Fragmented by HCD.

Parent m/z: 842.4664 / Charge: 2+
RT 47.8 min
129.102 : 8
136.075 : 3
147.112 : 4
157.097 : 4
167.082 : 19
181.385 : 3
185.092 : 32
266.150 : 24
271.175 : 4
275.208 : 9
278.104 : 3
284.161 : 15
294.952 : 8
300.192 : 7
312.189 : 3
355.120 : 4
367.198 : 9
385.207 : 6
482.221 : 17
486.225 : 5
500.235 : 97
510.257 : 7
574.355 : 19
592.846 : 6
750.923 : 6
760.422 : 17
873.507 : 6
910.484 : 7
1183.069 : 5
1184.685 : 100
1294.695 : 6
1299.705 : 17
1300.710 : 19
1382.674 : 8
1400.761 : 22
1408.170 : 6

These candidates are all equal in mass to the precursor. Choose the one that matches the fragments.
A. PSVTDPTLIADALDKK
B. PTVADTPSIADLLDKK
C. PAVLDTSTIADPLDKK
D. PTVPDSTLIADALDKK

The answer is A. Match counts for b and y ions: 14 for A, 3 for B, 3 for C and 7 for D.

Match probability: 99%
Peak identities: y1-H2O (129.102), y1 (147.112), a2 (157.097), b2-H2O (167.082), b2 (185.092), b3-H2O (266.150), y2 (275.208), b3 (284.161), internal-PTL (312.189), b4-H2O (367.198), b4 (385.207), b5-H2O (482.221), b5 (500.235), y5 (574.355), y11^2 (592.846), y7 (760.422), y8 (873.507), y11 (1184.685), b13 (1294.695), y12 (1299.705), y12 isotope (1300.710), y13 (1400.761)